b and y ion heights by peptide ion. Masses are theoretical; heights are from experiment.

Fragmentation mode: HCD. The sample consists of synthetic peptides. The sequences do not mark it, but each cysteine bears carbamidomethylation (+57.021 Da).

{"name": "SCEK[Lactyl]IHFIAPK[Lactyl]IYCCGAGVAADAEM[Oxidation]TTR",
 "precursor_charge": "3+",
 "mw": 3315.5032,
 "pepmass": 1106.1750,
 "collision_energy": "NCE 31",
 "peak_list": [[175.1190, 63, "y1"], [276.1666, 14, "y2"], [345.6600, 2, "b5++"], [377.2143, 4, "y3"], [491.2189, 6, "y9++"], [524.2497, 13, "y4"], [579.7842, 8, "b9++"], [633.2932, 8, "y13++"], [653.2923, 6, "y5"], [690.3127, 8, "b5"], [724.3294, 18, "y6"], [839.3564, 34, "y7"], [910.3935, 30, "y8"], [931.3975, 3, "y17++"], [946.4577, 2, "b14++"], [974.4400, 30, "b7"], [981.4306, 100, "y9"], [1031.4556, 15, "y18++"], [1080.4990, 56, "y10"], [1087.5240, 17, "b8"], [1090.5023, 3, "b17++"], [1137.5205, 66, "y11"], [1208.5576, 8, "y12"], [1255.6140, 1, "b10"], [1265.5791, 42, "y13"], [1521.1792, 1, "b26++"], [1615.2429, 2, "y27++"]]}

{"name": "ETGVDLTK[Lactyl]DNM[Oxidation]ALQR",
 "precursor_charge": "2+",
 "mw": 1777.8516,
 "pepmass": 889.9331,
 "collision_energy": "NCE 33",
 "peak_list": [[175.1190, 100, "y1"], [231.0975, 34, "b2"], [288.1190, 63, "b3"], [303.1775, 7, "y2"], [387.1874, 19, "b4"], [416.2616, 9, "y3"], [487.2987, 7, "y4"], [502.2144, 13, "b5"], [615.2985, 7, "b6"], [634.3341, 11, "y5"], [863.4040, 10, "y7"], [1063.5200, 8, "y8"]]}

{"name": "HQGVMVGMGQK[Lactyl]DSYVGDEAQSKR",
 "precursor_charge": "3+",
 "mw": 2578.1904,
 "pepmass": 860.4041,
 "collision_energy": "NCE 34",
 "peak_list": [[175.1190, 16, "y1"], [266.1248, 17, "b2"], [303.2139, 5, "y2"], [323.1462, 4, "b3"], [355.1761, 2, "b7++"], [359.6957, 4, "y6++"], [390.2459, 7, "y3"], [417.2092, 2, "y7++"], [422.2146, 15, "b4"], [445.7200, 11, "y8++"], [495.2542, 11, "y9++"], [518.3045, 6, "y4"], [553.2551, 15, "b5"], [576.7858, 3, "y10++"], [589.3416, 12, "y5"], [613.2944, 10, "b11++"], [620.3018, 5, "y11++"], [652.3235, 27, "b6"], [677.8153, 4, "y12++"], [709.3450, 15, "b7"], [714.3239, 3, "b13++"], [718.3842, 21, "y6"], [777.8734, 3, "y13++"], [833.4112, 9, "y7"], [840.3855, 21, "b8"], [841.9026, 2, "y14++"], [870.4134, 5, "y15++"], [890.4326, 100, "y8"], [897.4070, 8, "b9"], [935.9336, 2, "y16++"], [964.4443, 7, "y17++"], [989.5010, 52, "y9"], [1025.4656, 23, "b10"], [1152.5643, 20, "y10"], [1157.5437, 5, "y21++"], [1221.5730, 3, "y22++"], [1225.5817, 4, "b11"], [1239.5964, 23, "y11"], [1340.6085, 5, "b12"], [1354.6233, 30, "y12"], [1427.6406, 6, "b13"], [1554.7394, 12, "y13"], [1590.7040, 3, "b14"], [1739.8195, 3, "y15"]]}

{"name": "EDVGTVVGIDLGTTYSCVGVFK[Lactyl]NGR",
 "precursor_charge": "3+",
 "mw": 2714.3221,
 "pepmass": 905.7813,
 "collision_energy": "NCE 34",
 "peak_list": [[175.1190, 39, "y1"], [232.1404, 8, "y2"], [245.0768, 13, "b2"], [344.1452, 9, "b3"], [346.1833, 15, "y3"], [502.2144, 7, "b5"], [546.2994, 20, "y4"], [601.2828, 15, "b6"], [693.3679, 56, "y5"], [700.3512, 13, "b7"], [792.4363, 19, "y6"], [849.4577, 100, "y7"], [948.5261, 33, "y8"]]}

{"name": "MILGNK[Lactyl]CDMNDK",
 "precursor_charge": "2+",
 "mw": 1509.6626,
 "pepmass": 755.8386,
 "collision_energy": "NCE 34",
 "peak_list": [[147.1128, 20, "y1"], [245.1318, 100, "b2"], [262.1397, 15, "y2"], [358.2159, 6, "b3"], [376.1827, 32, "y3"], [507.2231, 39, "y4"], [577.2343, 8, "y9++"], [622.2501, 30, "y5"], [1153.4612, 28, "y9"]]}

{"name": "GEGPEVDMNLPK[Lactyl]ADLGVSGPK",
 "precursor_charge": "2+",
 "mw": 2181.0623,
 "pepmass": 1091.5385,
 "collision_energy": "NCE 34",
 "peak_list": [[147.1128, 6, "y1"], [187.0713, 3, "b2"], [244.0928, 4, "b3"], [301.1870, 9, "y3"], [388.2191, 21, "y4"], [470.1881, 3, "b5"], [544.3090, 15, "y6"], [569.2566, 4, "b6"], [657.3930, 19, "y7"], [772.4199, 14, "y8"], [815.3240, 4, "b8"], [843.4570, 15, "y9"], [1042.4509, 5, "b10"], [1140.6259, 100, "y11"], [1253.7100, 20, "y12"], [1367.7529, 16, "y13"], [1498.7933, 8, "y14"], [1613.8203, 17, "y15"], [1712.8888, 5, "y16"]]}